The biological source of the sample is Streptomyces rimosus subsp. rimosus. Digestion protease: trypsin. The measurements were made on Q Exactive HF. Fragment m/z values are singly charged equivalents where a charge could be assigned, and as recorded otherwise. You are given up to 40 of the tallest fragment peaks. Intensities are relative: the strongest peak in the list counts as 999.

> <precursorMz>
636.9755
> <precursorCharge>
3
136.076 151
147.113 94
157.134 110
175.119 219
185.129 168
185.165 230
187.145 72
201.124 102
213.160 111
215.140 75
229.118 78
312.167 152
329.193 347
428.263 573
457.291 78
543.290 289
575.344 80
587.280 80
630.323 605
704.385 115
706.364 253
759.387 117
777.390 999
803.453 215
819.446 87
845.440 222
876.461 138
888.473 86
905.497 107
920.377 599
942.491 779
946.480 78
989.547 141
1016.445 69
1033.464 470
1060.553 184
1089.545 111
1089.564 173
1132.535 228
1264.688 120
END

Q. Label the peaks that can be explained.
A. 175.12 y1, 185.17 LV-CO internal, 201.12 DL-CO internal, 213.16 LV internal, 229.12 DL internal, 312.17 y3-NH3, 329.19 y3, 428.26 y4, 543.29 y5, 587.28 b5, 630.32 y6, 759.39 y7-H2O, 777.39 y7, 876.46 y8, 920.38 b8, 989.55 y9, 1016.45 b9-NH3, 1033.46 b9, 1132.54 b10

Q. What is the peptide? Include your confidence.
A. KTNDQMSDLVFSDVPGR, near certain

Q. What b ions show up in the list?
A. b5, b8, b9 and b10.